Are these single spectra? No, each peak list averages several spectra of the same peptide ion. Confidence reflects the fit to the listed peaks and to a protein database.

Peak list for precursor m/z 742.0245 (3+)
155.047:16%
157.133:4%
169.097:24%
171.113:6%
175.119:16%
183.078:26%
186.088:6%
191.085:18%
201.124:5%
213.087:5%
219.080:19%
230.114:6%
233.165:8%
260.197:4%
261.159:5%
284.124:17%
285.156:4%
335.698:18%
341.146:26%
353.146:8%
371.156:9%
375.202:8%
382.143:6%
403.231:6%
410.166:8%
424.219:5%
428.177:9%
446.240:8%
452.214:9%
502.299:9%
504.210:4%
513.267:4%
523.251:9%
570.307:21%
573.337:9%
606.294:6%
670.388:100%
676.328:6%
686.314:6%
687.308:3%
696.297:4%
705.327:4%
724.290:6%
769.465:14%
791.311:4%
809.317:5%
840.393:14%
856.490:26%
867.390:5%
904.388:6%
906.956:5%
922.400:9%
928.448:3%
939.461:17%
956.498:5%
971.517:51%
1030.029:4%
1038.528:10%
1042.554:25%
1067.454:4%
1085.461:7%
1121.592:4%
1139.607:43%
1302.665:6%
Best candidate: SMYPDQSLYPAN[+0.9840]SVPAVVER
Probability: 99%
Calculated monoisotopic mass: 2223.0518 Da | Matched intensity: 69% | Bonds covered: 14 of 19 | Source protein: Isocitrate lyase (aceA, P0A9G6) | Position in protein: 104-123
Matched peaks: 175.119 [y(1) +R]; 403.231 [y(3) +VE]; 502.299 [y(4) +V]; 573.337 [y(5) +A]; 670.388 [y(6) +P]; 335.698 [y(6)^2]; 769.465 [y(7) +V]; 856.490 [y(8) +S]; 971.517 [y(9) +N[+0.9840]]; 1042.554 [y(10) +A]; 1139.607 [y(11) +P]; 570.307 [y(11)^2]; 1302.665 [y(12) +Y]; 219.080 [b(2) +SM]; 382.143 [b(3) +Y]; 809.317 [b(7)]; 922.400 [b(8) +L]; 1085.461 [b(9) +Y]; 513.267 [y(10)-NH3^2]; 1121.592 [y(11)-H2O]; 791.311 [b(7)-H2O]; 904.388 [b(8)-H2O]; 1067.454 [b(9)-H2O]; 191.085 [a(2)]; 169.097 [internal PA]; 171.113 [internal AV]; 201.124 [internal SL]; 213.087 [internal PD]; 284.124 [internal PAN[+0.9840]]; 341.146 [internal PDQ]; 371.156 [internal PAN[+0.9840]S]; 428.177 [internal PDQS]; 504.210 [internal YPDQ]

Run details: Species: Escherichia coli. Which fragmentation method? HCD.